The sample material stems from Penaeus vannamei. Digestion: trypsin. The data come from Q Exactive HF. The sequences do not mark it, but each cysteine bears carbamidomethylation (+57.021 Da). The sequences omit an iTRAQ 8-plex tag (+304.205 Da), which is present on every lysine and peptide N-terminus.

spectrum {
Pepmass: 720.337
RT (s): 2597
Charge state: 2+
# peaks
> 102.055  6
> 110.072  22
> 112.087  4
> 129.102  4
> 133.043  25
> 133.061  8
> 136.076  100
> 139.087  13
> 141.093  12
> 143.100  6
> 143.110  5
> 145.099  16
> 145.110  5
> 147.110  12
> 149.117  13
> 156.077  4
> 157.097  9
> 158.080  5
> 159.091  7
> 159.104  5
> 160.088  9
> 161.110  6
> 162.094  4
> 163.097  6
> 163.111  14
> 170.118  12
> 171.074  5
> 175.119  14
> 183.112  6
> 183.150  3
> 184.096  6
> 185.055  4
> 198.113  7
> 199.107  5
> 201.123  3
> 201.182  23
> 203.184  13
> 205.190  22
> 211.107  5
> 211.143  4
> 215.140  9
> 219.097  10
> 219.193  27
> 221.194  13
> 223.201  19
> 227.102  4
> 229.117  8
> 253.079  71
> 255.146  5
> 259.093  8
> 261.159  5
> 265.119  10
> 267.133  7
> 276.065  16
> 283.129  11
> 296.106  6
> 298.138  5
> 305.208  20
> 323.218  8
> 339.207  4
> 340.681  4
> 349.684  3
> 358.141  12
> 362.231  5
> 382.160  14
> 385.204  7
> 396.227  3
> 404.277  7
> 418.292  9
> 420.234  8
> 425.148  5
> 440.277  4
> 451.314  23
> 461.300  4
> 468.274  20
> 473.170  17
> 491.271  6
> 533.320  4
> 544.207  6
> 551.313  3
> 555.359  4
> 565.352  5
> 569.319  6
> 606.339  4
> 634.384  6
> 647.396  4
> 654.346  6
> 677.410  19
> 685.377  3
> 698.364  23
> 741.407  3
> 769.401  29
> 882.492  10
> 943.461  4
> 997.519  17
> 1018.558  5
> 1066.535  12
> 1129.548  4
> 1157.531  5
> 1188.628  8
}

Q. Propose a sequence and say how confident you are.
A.
1. YTEALDCYT: secure

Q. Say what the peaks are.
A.
| m/z | ion |
|---|---|
| 102.055 | y1-18 |
| 133.043 | Imm-C(cam) |
| 136.076 | Imm-Y |
| 265.119 | y2-18 |
| 283.129 | y2 |
| 425.148 | y3-18 |
| 440.277 | a1 |
| 468.274 | b1 |
| 551.313 | b2-18 |
| 569.319 | b2 |
| 698.364 | b3 |
| 741.407 | a4 |
| 769.401 | b4 |
| 882.492 | b5 |
| 997.519 | b6 |
| 1129.548 | a7 |
| 1157.531 | b7 |

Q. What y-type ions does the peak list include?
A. y2.

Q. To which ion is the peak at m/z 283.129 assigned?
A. mz=283.129; ion=y2; description=the last 2 residues (YT), charge 1+

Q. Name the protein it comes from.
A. Secreted protein (C7M84_008065, A0A3R7MDK8), residues 118 to 126.

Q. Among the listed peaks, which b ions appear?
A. b1, b2, b3, b4, b5, b6 and b7.